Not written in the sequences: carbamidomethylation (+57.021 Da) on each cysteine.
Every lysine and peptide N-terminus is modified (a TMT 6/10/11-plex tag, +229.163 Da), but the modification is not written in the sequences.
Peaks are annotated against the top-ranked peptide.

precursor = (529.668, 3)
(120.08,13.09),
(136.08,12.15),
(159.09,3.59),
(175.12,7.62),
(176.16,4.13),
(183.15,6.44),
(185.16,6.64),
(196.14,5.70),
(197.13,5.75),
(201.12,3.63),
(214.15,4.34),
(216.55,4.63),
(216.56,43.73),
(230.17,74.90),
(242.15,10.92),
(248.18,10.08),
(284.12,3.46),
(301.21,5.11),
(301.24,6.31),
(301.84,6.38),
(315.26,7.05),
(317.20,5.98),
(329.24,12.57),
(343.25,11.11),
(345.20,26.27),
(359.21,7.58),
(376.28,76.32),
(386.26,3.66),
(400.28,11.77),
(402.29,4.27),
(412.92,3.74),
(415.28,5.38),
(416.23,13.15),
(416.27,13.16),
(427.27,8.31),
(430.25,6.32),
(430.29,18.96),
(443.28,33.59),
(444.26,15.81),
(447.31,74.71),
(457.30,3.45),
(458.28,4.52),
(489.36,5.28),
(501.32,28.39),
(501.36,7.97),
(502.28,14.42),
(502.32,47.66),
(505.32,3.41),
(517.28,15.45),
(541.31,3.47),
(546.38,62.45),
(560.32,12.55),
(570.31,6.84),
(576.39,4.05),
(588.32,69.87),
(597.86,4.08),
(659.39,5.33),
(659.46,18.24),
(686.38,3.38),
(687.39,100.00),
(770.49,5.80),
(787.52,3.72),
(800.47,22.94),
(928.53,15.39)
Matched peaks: 376.28: y1 +K, 447.31: y2 +A, 546.38: y3 +V, 659.46: y4 +I, 787.52: y5 +Q, 359.21: b1 +E, 430.25: b2 +A, 517.28: b3 +S, 588.32: b4 +A, 687.39: b5 +V, 800.47: b6 +L, 928.53: b7 +Q, 430.29: y2-NH3, 770.49: y5-NH3, 570.31: b4-H2O, 560.32: a4, 659.39: a5, 214.15: int LQ-CO, 242.15: int LQ, 230.17: whole tag
Best hit: EASAVLQIVAK
ID confidence: very strong
Could also be: none in contention
Modified residues: only the fixed ones; Elemental formula: C66[13C]8H129N15[15N]2O20; Calculated monoisotopic mass: 1585.9809 Da; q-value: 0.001; Protein: non-specific serine/threonine protein kinase (S6K, A0A8F5XZH4); Position in protein: 461-471; Precursor neutral mass: 1585.982 Da; Order not shown by the fragments: none

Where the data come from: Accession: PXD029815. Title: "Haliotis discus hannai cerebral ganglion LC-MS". Biological source: Haliotis discus hannai. Experimental condition: run type: fraction series; material: cerebral ganglion; time of day: 00:00 (group D) and 12:00 (group L) mixed in TMT set. Cleavage enzyme: trypsin. Peptides were fragmented with HCD and the spectra were recorded on LTQ FT.